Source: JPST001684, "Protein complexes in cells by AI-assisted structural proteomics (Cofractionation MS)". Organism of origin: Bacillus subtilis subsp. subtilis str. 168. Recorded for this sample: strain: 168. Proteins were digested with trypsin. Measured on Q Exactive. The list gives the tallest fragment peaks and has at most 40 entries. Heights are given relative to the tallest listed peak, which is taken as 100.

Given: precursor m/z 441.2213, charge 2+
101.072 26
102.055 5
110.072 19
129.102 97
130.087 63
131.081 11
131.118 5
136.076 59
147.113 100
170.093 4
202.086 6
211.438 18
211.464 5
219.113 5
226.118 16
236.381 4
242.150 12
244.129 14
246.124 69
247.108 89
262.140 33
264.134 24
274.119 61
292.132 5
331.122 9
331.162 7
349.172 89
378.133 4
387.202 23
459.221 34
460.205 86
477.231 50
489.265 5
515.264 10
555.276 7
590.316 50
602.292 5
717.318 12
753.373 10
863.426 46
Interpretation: QYIQSDK (0.99)
Mods: none | Calculated monoisotopic mass: 880.4290 Da | Intensity explained: 73% | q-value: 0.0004 | Source protein: Aminopeptidase AmpS (ampS, P39762) | Order not shown by the fragments: none
Labelled peaks:
y1 147.113
y1-18 129.102
y3 349.172
y4-17 460.205
y1-17 130.087
b2-18 274.119
imm Y 136.076
y5 590.316
y4 477.231
y4-18 459.221
y2 262.140
a1 101.072
a2 264.134
b3-18 387.202
y2-18 244.129
internal IQ 242.150
b6-18 717.318
b4-18 515.264
y6 753.373
y3-18 331.162
b2 292.132
b5-18 602.292